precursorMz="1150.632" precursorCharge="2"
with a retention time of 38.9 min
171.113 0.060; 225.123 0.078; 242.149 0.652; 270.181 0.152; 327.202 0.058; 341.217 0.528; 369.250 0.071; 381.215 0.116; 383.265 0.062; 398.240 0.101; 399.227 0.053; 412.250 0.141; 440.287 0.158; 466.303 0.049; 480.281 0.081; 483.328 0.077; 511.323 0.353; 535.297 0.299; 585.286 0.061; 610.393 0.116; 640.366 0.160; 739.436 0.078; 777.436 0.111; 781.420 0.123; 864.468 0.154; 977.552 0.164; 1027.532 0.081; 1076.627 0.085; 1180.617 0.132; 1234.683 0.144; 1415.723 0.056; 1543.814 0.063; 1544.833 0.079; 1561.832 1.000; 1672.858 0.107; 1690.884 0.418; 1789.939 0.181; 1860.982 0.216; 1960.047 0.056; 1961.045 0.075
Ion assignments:
* 1561.832 = y(16)
* 242.149 = b(2)
* 341.217 = b(3)
* 1690.884 = y(17)
* 511.323 = b(5)
* 535.297 = y(5)
* 1860.982 = y(19)
* 1789.939 = y(18)
* 977.552 = y(10)
* 440.287 = b(4)
* 864.468 = y(9)
* 270.181 = internal-VVA
* 1234.683 = y(13)
* 781.420 = y(16) 2+
* 610.393 = b(6)
* 777.436 = y(8)
* 1672.858 = y(17)-H2O
* 398.240 = internal-QVVA
* 1076.627 = y(11)
* 739.436 = b(7)
* 225.123 = b(2)-NH3
* 483.328 = a(5)
* 1961.045 = y(20) M+1
* 369.250 = internal-VVAV
* 1543.814 = y(16)-H2O
* 585.286 = internal-PTESAV
* 171.113 = internal-VA
* 327.202 = internal-QVV
* 1960.047 = y(20)
* 399.227 = internal-VAVE
Best hit: LQVVAVEPTESAVLSGGKPGPHK, probability 99%
Modifications: none
Calculated monoisotopic mass: 2299.2536 Da
Backbone bonds with an ion: 12 of 22
Organism: Phaeodactylum tricornutum
Order taken from the database: L1-Q2, P8-E10, S11-A12, G16-K18, P19-K23

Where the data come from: Species sampled: Phaeodactylum tricornutum. Conditions of this sample: material: cells. The protein sample was treated with trypsin for digestion. Data were collected on Q Exactive Plus.